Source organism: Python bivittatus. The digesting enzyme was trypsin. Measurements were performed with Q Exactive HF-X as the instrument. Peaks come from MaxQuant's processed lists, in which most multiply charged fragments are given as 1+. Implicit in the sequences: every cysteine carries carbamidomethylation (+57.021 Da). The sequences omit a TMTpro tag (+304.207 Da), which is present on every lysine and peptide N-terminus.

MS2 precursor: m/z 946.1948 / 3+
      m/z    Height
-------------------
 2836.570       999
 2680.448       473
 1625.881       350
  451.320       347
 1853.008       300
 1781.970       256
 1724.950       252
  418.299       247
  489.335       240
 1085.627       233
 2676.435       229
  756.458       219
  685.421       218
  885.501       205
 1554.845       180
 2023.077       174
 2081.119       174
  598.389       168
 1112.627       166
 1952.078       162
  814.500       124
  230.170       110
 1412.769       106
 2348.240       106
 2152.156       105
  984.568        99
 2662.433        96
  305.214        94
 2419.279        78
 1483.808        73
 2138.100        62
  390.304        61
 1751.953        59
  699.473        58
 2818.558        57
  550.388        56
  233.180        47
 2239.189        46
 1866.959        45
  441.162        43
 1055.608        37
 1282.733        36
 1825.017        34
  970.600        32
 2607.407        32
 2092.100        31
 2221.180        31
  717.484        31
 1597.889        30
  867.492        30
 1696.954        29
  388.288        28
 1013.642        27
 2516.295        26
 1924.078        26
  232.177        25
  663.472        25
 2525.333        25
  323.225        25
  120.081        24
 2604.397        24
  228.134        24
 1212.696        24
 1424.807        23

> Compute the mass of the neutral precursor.
M = (m/z − 1.00728) × 3 = 2835.563 Da.

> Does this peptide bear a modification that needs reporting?
Yes. Modification(s): deamidation on N5.

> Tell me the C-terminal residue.
It is lysine (K).

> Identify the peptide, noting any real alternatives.
  LAPLN[+0.9840]RDPTEAAAVGAVEASFK, 0.99

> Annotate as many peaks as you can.
y(1) = 451.320, y(2) = 598.389, y(3) = 685.421, y(4) = 756.458, y(5) = 885.501, y(6) = 984.568, y(7) = 1055.608, y(8) = 1112.627, y(10) = 1282.733, y(12) = 1424.807, y(15) = 1751.953, y(17) = 2023.077, y(18) = 2138.100, y(20) = 2348.240, y(21) = 2419.279, b(1) = 418.299, b(2) = 489.335, b(4) = 699.473, b(5) = 814.500, b(6) = 970.600, b(7) = 1085.627, b(10) = 1412.769, b(11) = 1483.808, b(12) = 1554.845, b(13) = 1625.881, b(14) = 1724.950, b(15) = 1781.970, b(16) = 1853.008, b(17) = 1952.078, b(18) = 2081.119, b(19) = 2152.156, b(20) = 2239.189, y(5)-H2O = 867.492, b(20)-H2O = 2221.180, a(1) = 390.304, a(13) = 1597.889, a(14) = 1696.954, a(16) = 1825.017, a(17) = 1924.078, p = 2836.570, internal-AVG = 228.134, Imm-F = 120.081, cleaved tag = 305.214